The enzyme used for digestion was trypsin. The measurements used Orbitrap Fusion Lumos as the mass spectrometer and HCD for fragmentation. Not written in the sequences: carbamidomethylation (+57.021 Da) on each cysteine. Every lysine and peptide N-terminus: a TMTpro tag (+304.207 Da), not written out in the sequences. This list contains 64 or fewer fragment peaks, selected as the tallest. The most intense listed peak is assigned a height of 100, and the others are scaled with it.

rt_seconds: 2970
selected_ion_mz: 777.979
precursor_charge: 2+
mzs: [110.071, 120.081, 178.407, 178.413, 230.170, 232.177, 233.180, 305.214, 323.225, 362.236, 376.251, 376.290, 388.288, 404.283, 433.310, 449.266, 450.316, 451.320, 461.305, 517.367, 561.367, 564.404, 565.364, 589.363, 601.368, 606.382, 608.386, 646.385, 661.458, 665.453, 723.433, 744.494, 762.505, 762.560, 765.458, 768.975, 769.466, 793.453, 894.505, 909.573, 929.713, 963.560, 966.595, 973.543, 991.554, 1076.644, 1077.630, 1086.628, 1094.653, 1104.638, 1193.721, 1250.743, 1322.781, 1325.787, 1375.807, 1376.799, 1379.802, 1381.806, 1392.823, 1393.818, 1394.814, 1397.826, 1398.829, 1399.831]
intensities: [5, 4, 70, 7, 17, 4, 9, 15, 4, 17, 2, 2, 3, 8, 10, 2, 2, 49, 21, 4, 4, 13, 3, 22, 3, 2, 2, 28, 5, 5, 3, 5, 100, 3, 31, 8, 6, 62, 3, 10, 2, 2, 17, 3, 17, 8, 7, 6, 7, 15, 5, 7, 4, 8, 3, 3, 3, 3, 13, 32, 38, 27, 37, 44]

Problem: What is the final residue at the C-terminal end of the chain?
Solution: Lysine, written K.

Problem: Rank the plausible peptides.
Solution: GVQGFPTIK - very strong

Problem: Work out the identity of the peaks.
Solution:
762.505,y4
793.453,b5
451.320,y1
765.458,a5
646.385,b4
589.363,b3
461.305,b2
362.236,b1
966.595,y6
991.554,b7
1104.638,b8
305.214,cleaved tag
564.404,y2
909.573,y5
433.310,a2
1076.644,y7-H2O
768.975,parent-H2O++
1094.653,y7
1077.630,y7-NH3
1086.628,b8-H2O
769.466,parent-NH3++
665.453,y3
744.494,y4-H2O
1193.721,y8
120.081,imm F
561.367,a3
973.543,b7-H2O
963.560,a7

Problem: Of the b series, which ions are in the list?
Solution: b1, b2, b3, b4, b5, b7 and b8.

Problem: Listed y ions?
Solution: y1, y2, y3, y4, y5, y6, y7 and y8.